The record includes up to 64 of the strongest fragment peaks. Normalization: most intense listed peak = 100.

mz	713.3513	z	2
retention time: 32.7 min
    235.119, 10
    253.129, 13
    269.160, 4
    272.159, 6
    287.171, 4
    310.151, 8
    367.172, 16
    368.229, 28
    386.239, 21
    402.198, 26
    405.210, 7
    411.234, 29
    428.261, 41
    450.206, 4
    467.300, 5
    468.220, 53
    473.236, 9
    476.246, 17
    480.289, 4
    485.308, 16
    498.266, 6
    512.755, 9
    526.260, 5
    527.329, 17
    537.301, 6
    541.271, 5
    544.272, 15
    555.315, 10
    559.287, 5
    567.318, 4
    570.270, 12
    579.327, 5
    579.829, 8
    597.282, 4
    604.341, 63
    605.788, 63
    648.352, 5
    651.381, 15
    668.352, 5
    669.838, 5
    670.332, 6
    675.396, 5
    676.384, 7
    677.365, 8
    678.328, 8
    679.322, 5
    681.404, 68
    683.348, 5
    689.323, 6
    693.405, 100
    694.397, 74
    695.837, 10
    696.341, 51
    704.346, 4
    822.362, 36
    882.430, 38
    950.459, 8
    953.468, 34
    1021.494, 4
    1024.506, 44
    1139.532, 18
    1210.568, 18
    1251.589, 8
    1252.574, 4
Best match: SKADAAYDKATQ[Deamidated]R
Chance of being right: 0.98
Calculated mass: 1424.6896 Da
Mass error: -1.1 ppm
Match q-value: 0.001
Order taken from the database: Y7-D8, T11-Q12
Peaks accounted for:
    235.119, 10 <unknown>
    253.129, 13 <unknown>
    269.160, 4 <b3-18>
    272.159, 6 <unknown>
    287.171, 4 <b3>
    310.151, 8 <unknown>
    367.172, 16 <unknown>
    368.229, 28 <unknown>
    386.239, 21 <unknown>
    402.198, 26 <b4>
    405.210, 7 <y3>
    411.234, 29 <unknown>
    428.261, 41 <unknown>
    450.206, 4 <unknown>
    467.300, 5 <unknown>
    468.220, 53 <unknown>
    473.236, 9 <b5>
    476.246, 17 <y4>
    480.289, 4 <unknown>
    485.308, 16 <unknown>
    498.266, 6 <unknown>
    512.755, 9 <y9^2+>
    526.260, 5 <b6-18>
    527.329, 17 <unknown>
    537.301, 6 <unknown>
    541.271, 5 <unknown>
    544.272, 15 <b6>
    555.315, 10 <unknown>
    559.287, 5 <unknown>
    567.318, 4 <unknown>
    570.270, 12 <y10^2+>
    579.327, 5 <unknown>
    579.829, 8 <unknown>
    597.282, 4 <unknown>
    604.341, 63 <y5>
    605.788, 63 <y11^2+>
    648.352, 5 <unknown>
    651.381, 15 <unknown>
    668.352, 5 <unknown>
    669.838, 5 <y12^2+>
    670.332, 6 <unknown>
    675.396, 5 <unknown>
    676.384, 7 <unknown>
    677.365, 8 <unknown>
    678.328, 8 <unknown>
    679.322, 5 <unknown>
    681.404, 68 <unknown>
    683.348, 5 <unknown>
    689.323, 6 <b7-18>
    693.405, 100 <unknown>
    694.397, 74 <unknown>
    695.837, 10 <unknown>
    696.341, 51 <unknown>
    704.346, 4 <precursor-18^2+>
    822.362, 36 <b8>
    882.430, 38 <y7>
    950.459, 8 <b9>
    953.468, 34 <y8>
    1021.494, 4 <b10>
    1024.506, 44 <y9>
    1139.532, 18 <y10>
    1210.568, 18 <y11>
    1251.589, 8 <b12>
    1252.574, 4 <unknown>

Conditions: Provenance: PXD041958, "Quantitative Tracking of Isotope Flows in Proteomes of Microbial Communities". Conditions of this sample: organism: acid mine drainage microbial community; material: biofilm; time: time point 0; setting: laboratory bioreactor, 40 °C, aerobic. Proteins were cut into peptides with trypsin. The fragmentation method was CID, and the measurements were made on LTQ Orbitrap Velos.